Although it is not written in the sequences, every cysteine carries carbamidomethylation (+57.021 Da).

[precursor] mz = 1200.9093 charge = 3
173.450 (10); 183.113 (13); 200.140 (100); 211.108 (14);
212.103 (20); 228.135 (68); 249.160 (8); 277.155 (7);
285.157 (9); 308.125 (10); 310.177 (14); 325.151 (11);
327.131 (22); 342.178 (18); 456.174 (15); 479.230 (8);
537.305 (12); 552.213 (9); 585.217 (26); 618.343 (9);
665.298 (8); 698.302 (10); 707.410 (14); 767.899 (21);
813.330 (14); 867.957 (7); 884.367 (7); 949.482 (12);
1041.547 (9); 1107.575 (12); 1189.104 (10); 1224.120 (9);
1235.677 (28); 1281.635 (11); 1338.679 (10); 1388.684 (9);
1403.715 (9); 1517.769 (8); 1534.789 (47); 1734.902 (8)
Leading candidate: NINPNDEEIDAYMALYSIPSDKREDAVNLYK
Estimated probability: 90%
Modified residues: none
Backbone bonds with an ion: 13 of 30
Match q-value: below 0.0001
Species: Fusobacterium nucleatum
Residues whose order the peaks leave open: N1-I2, P4-I9, A11-M13, A14-L15, S17-I18, P19-D21, R23-D25, A26-V27, N28-L29, Y30-K31
Peak labels: a2 at 200.140 | b2 at 228.135 | y13 at 1534.789 | y10 at 1235.677 | PNDEE internal at 585.217 | PND internal at 327.131 | y13++ at 767.899 | NP internal at 212.103 | b3 at 342.178 | PNDE internal at 456.174 | b2-NH3 at 211.108 | y2 at 310.177 | y6 at 707.410 | y16++ at 949.482 | y9 at 1107.575 | y4 at 537.305 | b3-NH3 at 325.151 | y22++ at 1281.635 | PNDEEI internal at 698.302 | y21++ at 1224.120 | y10++ at 618.343 | y18++ at 1041.547 | AVN internal at 285.157 | y15 at 1734.902 | y13-NH3 at 1517.769 | YMAL internal at 479.230 | LY-CO internal at 249.160 | y15++ at 867.957 | LY internal at 277.155

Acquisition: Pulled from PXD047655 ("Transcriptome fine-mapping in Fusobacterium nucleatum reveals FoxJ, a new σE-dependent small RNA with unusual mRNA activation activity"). The specimen is from Fusobacterium nucleatum subsp. nucleatum ATCC 23726. Sample conditions: strain: ATCC 23726; material: cells; genome: NZ_CP028109.1. Proteolysis: trypsin. How were the spectra acquired? On Orbitrap Fusion, using HCD.